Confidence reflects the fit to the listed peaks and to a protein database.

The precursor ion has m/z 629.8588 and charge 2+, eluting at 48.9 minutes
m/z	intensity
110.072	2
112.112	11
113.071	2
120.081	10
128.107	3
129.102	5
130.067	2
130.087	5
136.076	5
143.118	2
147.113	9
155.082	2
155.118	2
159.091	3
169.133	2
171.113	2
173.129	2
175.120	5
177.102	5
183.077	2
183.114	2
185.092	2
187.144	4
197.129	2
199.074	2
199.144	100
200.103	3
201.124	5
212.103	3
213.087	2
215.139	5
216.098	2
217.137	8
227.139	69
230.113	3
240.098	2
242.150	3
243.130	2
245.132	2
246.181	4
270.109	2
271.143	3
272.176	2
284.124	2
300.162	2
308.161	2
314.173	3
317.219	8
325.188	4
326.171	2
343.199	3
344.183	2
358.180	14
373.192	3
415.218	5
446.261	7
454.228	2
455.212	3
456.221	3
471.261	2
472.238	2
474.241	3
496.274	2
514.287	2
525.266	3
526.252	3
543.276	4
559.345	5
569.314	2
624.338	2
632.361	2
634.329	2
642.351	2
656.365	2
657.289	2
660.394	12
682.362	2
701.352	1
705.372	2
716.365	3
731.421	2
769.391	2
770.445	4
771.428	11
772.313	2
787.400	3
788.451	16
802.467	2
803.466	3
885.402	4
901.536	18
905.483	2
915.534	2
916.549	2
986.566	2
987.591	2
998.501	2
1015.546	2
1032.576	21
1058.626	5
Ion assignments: a_2+ at 199.144 | b_2+ at 227.139 | y_9+ at 1032.576 | y_8+ at 901.536 | y_7+ at 788.451 | b_3+ at 358.180 | y_6+ at 660.394 | y_7-NH3+ at 771.428 | y_1+ at 147.113 | y_3+ at 317.219 | internal LM-CO at 217.137 | y_4+ at 446.261 | y_5+ at 559.345 | y_1-H2O+ at 129.102 | internal TL at 215.139 | internal TLEA at 415.218 | y_1-NH3+ at 130.087 | y_7-H2O+ at 770.445 | internal TL-CO at 187.144 | internal IQT-H2O at 325.188 | y_2+ at 246.181 | internal IQ at 242.150 | internal IQT at 343.199 | internal QT-H2O at 212.103 | internal MIQT at 474.241 | internal LEA at 314.173 | internal MIQ at 373.192 | internal QT at 230.113 | internal QTLE at 472.238 | internal TLE at 344.183 | internal AV-CO at 143.118 | internal LM at 245.132 | internal TL-H2O at 197.129 | internal TLE-H2O at 326.171 | internal AV at 171.113 | b_6-H2O+ at 682.362 | y_9-NH3+ at 1015.546 | b_4+ at 471.261
Likeliest peptide: [Delta:H(2)C(2)]-SLMIQTLEAVK
Assignment confidence: leaning
Competing matches: n/a

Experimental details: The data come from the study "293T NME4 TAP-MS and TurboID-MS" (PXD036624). Sample origin: Homo sapiens. Sample details: strain: HEK293T; material: cells; treatment: bait: NME4. Enzyme used for proteolysis: trypsin. For these measurements the instrument was Q Exactive HF and fragmentation was done by HCD.